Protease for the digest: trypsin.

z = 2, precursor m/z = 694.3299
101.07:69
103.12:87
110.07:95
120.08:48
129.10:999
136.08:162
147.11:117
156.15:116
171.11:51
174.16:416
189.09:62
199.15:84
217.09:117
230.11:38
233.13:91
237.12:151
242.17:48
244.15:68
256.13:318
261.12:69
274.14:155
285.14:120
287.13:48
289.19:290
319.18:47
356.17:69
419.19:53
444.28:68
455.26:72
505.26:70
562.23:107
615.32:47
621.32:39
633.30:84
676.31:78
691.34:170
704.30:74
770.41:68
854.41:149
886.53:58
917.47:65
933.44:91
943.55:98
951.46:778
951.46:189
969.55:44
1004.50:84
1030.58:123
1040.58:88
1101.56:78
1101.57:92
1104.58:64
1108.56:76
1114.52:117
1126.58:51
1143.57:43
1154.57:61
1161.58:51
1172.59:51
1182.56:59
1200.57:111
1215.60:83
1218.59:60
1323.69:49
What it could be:
1. TATYPYWDAATK: 90%
PTMs: none | Formula: C65H90N14O20 | Theoretical neutral mass: 1386.6456 Da | Intensity explained: 42% | Backbone bonds with an ion: 5 of 11 | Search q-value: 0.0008 | Measured neutral mass: 1386.645 Da
Fragment ions:
m/z 505.26: y5
m/z 691.34: y6
m/z 854.41: y7
m/z 951.46: y8
m/z 1114.52: y9
m/z 274.14: b3
m/z 129.10: y1-H2O
m/z 933.44: y8-H2O
m/z 256.13: b3-H2O
m/z 419.19: b4-H2O
m/z 562.23: internal-PYWD
m/z 704.30: internal-PYWDAA
m/z 136.08: immonium Y